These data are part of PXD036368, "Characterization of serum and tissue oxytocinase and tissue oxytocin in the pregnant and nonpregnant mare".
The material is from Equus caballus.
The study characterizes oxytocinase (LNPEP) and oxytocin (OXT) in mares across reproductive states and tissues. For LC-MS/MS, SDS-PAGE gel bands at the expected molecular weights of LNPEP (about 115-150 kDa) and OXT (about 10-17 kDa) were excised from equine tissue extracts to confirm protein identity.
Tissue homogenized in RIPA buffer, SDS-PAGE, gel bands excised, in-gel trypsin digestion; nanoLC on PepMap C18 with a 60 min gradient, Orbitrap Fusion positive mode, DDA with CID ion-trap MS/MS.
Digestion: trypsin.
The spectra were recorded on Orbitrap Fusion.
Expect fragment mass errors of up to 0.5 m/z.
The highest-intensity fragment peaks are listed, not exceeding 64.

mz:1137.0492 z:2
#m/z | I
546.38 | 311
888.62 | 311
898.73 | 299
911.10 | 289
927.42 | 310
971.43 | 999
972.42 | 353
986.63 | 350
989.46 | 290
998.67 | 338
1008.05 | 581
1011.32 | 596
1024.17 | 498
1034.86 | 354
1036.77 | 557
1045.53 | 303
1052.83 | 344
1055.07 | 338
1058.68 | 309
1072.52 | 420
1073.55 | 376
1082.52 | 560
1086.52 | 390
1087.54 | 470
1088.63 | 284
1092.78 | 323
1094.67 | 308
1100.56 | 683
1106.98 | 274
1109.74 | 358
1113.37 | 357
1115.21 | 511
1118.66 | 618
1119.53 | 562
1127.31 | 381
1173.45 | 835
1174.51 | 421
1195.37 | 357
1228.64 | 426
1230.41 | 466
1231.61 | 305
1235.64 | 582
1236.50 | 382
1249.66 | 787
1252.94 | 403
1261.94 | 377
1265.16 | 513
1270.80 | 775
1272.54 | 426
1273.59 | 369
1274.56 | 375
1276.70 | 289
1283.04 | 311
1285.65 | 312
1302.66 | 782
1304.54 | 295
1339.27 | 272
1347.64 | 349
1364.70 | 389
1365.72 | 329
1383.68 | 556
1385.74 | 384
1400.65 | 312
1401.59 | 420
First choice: TVTVNTEQKVSDFYDIEER
Confidence: 0.90
Also possible: none
Elemental formula: C98H153N25O37 | Calculated monoisotopic mass: 2272.0859 Da | Error: -0.9 ppm | Share of listed intensity explained: 23% | Cleavages seen: 6 of 18 | Neutral mass: 2272.084 Da | Order not fixed by the main ion series: T1-T3, V4-Q8, S11-D12, F13-D15, I16-R19
Fragment annotation:
y7	971.43
y9	1173.45
b12	1302.66
b10	1100.56
y10	1272.54
y9 13C	1174.51
y8 or y18++	1086.52
y10 13C	1273.59
y7 13C	972.42
y16++	986.63
y11	1400.65
y4	546.38